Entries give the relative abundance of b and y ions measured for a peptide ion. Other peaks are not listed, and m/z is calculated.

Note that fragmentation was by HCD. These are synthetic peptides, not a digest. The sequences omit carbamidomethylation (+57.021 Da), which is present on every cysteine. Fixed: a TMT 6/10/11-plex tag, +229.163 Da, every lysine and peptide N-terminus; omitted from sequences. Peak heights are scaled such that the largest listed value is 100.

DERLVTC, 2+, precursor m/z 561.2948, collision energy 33
179.048 65 y1
280.096 100 y2
345.197 81 b1
372.216 21 b4 2+
379.165 5 y3
421.750 52 b5 2+
472.274 89 b6 2+
474.240 16 b2
630.341 5 b3
648.350 14 y5
777.392 91 y6
842.493 9 b5
943.541 3 b6

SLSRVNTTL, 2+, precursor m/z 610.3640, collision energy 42
132.102 25 y1
233.150 65 y2
317.202 73 b1
337.213 88 b4 2+
430.286 100 b2
443.769 12 b6 2+
494.293 18 b7 2+
517.318 60 b3
544.817 40 b8 2+
703.410 8 y6
772.488 8 b5
790.442 32 y7
903.526 32 y8

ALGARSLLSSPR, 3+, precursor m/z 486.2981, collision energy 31
175.119 34 y1
272.172 13 y2
280.164 3 y5 2+
301.207 9 b1
349.729 53 b5 2+
359.204 13 y3
393.245 15 b6 2+
414.291 9 b2
446.236 70 y4
449.787 8 b7 2+
458.272 4 y8 2+
471.313 21 b3
522.301 10 y10 2+
542.350 18 b4
549.845 31 b9 2+
559.320 52 y5
578.844 26 y11 2+
593.361 100 b10 2+
641.888 16 b11 2+
672.404 30 y6
759.436 46 y7

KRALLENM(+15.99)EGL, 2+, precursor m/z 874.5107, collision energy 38
132.102 9 y1
189.123 10 y2
318.166 3 y3
465.201 3 y4
520.871 26 b5 2+
585.392 91 b6 2+
587.428 14 b1
642.414 100 b7 2+
715.931 7 b8 2+
743.529 7 b2
780.453 15 b9 2+
808.963 10 b10 2+
927.650 6 b4
1040.734 6 b5
1169.777 9 b6
1283.820 9 b7

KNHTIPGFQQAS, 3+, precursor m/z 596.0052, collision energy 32
106.050 4 y1
177.087 5 y2
305.146 2 y3
419.769 5 b3 2+
470.292 32 b4 2+
526.834 100 b5 2+
575.361 2 b6 2+
603.872 29 b7 2+
677.406 34 b8 2+
734.347 1 y7
741.435 19 b9 2+
805.464 3 b10 2+
939.578 1 b4
1052.662 5 b5

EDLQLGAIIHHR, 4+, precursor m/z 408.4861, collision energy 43
175.119 26 y1
225.122 14 y3 2+
281.664 3 y4 2+
312.178 19 y2
338.206 1 y5 2+
359.213 18 b1
373.725 1 y6 2+
449.237 26 y3
474.240 100 b2
562.321 19 y4
587.324 11 b3
675.405 5 y5
715.382 4 b4
746.442 2 y6
803.464 4 y7

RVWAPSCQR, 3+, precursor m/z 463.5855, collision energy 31
175.119 37 y1
193.639 12 b1 2+
243.174 4 b2 2+
303.178 3 y2
324.150 49 y5 2+
336.213 10 b3 2+
359.669 2 y6 2+
371.732 22 b4 2+
386.271 4 b1
420.258 6 b5 2+
463.774 46 b6 2+
543.789 20 b7 2+
550.240 26 y4
607.819 24 b8 2+
647.293 100 y5
671.419 5 b3
718.330 16 y6
742.456 6 b4
904.409 9 y7
1003.478 6 y8
1086.572 1 b7

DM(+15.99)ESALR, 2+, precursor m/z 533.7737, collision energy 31
175.119 100 y1
288.203 4 y2
345.197 32 b1
359.240 2 y3
446.272 40 y4
492.233 2 b2
575.315 11 y5
621.275 16 b3
708.307 9 b4
722.350 16 y6
779.344 59 b5
892.428 40 b6

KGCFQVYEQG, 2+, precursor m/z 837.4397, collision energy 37
204.098 6 y2
540.307 100 b5 2+
587.428 6 b1
589.841 27 b6 2+
644.450 1 b2
671.373 7 b7 2+
735.894 4 b8 2+
804.480 2 b3
951.549 4 b4
1079.607 10 b5
1178.676 3 b6

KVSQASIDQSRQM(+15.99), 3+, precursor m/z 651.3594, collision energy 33
166.053 20 y1
294.218 20 b1 2+
343.752 20 b2 2+
387.268 20 b3 2+
451.297 40 b4 2+
486.816 40 b5 2+
530.332 40 b6 2+
586.874 20 b7 2+
644.387 100 b8 2+
665.304 30 y5
708.417 10 b9 2+
780.331 10 y6